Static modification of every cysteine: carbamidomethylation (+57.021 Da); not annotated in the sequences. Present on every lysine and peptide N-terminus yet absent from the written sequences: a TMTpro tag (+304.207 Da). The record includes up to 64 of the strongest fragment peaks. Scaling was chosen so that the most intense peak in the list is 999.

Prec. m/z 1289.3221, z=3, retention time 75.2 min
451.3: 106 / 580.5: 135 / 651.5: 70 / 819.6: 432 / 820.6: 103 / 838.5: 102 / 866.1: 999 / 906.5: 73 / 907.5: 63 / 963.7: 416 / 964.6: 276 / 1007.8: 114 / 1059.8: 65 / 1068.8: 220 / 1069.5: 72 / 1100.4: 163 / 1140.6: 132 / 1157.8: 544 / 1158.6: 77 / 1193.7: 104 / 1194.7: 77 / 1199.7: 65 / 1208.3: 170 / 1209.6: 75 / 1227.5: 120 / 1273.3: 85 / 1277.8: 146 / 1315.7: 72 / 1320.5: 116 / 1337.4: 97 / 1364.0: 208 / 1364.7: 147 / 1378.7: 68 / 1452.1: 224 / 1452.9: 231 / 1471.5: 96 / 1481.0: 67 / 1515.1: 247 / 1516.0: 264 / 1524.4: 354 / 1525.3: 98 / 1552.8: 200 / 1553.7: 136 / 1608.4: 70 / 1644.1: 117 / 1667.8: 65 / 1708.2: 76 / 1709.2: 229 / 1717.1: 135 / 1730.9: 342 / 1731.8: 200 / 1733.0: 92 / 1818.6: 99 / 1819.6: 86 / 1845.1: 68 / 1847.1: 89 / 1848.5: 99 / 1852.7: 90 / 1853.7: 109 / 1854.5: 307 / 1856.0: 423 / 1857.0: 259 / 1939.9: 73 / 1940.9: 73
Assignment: ESSTESSQSAKPVSGQDTSGNTEGSPAAEK (very high, 99%)
Monoisotopic mass: 3864.9283 Da
Error: +4.2 ppm
Share of listed intensity explained: 69%
Bonds covered: 19 of 29
Species: Homo sapiens
Observed mass: 3864.944 Da
Ions assigned: y1 = 451.3; y2 = 580.5; y3 = 651.5; y5 = 819.6; y5 13C = 820.6; b5 = 838.5; b11^2 = 866.1; y6 = 906.5; y7 = 963.7; y7 13C = 964.6; b14^2 = 1007.8; y19-H2O^2 = 1059.8; y19^2 = 1068.8; b16^2 = 1100.4; b8 = 1140.6; b17^2 = 1157.8; y9 = 1193.7; y9 13C = 1194.7; b18^2 = 1208.3; b9-H2O = 1209.6; y21^2 = 1320.5; b21^2 = 1337.4; y22^2 = 1364.0; y11 = 1364.7; b22-H2O^2 = 1378.7; b23^2 = 1452.1; y24^2 = 1471.5; b24^2 = 1481.0; y25^2 = 1515.1; b25^2 = 1524.4; y13 = 1552.8; y13 13C = 1553.7; b27^2 = 1608.4; b28^2 = 1644.1; y14 = 1667.8; y29^2 = 1717.1; b11 = 1730.9; b11 13C = 1731.8; y17 = 1939.9; y17 13C = 1940.9

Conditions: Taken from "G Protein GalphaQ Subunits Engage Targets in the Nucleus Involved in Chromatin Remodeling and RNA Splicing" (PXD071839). The origin of the sample is Homo sapiens. Proximity labeling screen to identify signaling partners of the G protein alpha subunit Galphaq in HEK293A cells using TurboID fused to wild-type or constitutively active (Q209L) Galphaq, with a plasma membrane-targeted TurboID-CaaX as a non-specific control, each in triplicate. Biotinylated proteins were captured by streptavidin and quantified by TMT10plex multiplexed LC-MS/MS. Sample conditions: strain: HEK293A; material: cells; extract: streptavidin pulldown of biotinylated proteins; multiplexed conditions: Galphaq(Q209L)-TurboID, Galphaq(wild type)-TurboID, TurboID-CaaX control. Peptides were generated by digestion with trypsin. Spectra were acquired by CID fragmentation; the instrument was Orbitrap Fusion. Fragment tolerance: 0.5 m/z.